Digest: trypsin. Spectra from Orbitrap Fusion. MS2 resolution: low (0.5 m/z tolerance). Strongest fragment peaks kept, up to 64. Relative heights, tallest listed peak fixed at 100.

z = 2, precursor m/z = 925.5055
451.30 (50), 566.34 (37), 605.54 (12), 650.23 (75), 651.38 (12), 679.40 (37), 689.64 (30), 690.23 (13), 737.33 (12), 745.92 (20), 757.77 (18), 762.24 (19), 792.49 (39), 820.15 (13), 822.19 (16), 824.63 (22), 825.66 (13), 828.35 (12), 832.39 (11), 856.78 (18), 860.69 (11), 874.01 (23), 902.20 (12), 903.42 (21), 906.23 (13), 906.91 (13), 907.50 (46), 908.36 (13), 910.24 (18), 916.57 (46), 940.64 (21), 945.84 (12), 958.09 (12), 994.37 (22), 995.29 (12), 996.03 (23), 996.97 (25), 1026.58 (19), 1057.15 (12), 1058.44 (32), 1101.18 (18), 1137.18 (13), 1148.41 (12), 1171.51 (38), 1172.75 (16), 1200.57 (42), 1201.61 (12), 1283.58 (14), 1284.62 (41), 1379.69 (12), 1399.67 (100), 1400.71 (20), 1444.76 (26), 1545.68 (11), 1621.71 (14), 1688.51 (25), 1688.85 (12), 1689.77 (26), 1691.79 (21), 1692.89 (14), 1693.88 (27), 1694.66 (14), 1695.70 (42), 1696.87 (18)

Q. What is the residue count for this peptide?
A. The peptide is 11 residues long.

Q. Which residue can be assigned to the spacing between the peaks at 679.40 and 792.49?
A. The observed gap, 113.09, agrees with the residue mass of leucine or isoleucine (L/I), 113.08.

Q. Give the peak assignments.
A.
mz,ion
451.30,y1
566.34,y2
679.40,y3
792.49,y4
1026.58,y6
1200.57,y8
1444.76,y10
650.23,b3
737.33,b4
1058.44,b7
1171.51,b8
1284.62,b9
1399.67,b10
916.57,parent-H2O^2+
651.38,b3 isotope
1201.61,y8 isotope
1400.71,b10 isotope

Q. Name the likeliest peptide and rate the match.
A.
  [TMTpro]-TEDSSSFLIDK[TMTpro] (almost certain)

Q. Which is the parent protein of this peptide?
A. Alpha-1-antitrypsin (SERPINA7, F7DIN9), residues 219 to 229 (not unique: other genes encoding it, 1).

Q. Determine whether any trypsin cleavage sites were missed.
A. Zero missed sites.